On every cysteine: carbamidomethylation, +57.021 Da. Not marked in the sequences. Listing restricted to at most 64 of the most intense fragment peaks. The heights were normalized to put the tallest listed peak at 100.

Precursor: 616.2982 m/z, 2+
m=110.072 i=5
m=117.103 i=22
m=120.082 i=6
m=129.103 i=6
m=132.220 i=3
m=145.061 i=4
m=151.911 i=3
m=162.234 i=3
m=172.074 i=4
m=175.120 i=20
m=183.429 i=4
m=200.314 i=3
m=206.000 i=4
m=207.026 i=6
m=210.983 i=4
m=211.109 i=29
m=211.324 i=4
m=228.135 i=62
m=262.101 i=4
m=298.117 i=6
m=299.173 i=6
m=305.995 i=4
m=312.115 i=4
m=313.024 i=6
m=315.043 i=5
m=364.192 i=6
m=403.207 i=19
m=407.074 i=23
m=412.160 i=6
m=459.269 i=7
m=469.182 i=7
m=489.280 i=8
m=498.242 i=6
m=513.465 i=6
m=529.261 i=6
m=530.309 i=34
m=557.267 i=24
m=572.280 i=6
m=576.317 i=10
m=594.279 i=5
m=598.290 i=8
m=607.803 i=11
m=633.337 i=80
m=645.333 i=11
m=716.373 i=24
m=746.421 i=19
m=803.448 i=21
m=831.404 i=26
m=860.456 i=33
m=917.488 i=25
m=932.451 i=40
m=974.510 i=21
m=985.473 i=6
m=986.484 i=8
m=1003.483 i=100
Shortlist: {"VQATDADAGLNR via the M+1 peak": "probable"}
Mods: none
Elemental formula: C49H83N17O20
Calculated mass: 1229.6000 Da
Share of listed intensity explained: 48%
Backbone bonds with an ion: 8 of 11
Protein match: Protocadherin Fat 1 (FAT1, Q14517)
Protein positions: 3147-3158
Organism: Homo sapiens
Order not fixed by the main ion series: V1-Q2, G9-N11
Peak annotations: 175.12 (y1) | 211.11 (b2-NH3) | 228.14 (b2) | 299.17 (b3) | 459.27 (y4) | 530.31 (y5) | 557.27 (y11-H2O++) | 645.33 (y6) | 716.37 (y7) | 831.40 (y8) | 932.45 (y9) | 985.47 (y10-H2O) | 986.48 (y10-H2O isotope) | 1003.48 (y10)

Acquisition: The sample material stems from Homo sapiens. Enzyme: trypsin. Frag. method: HCD.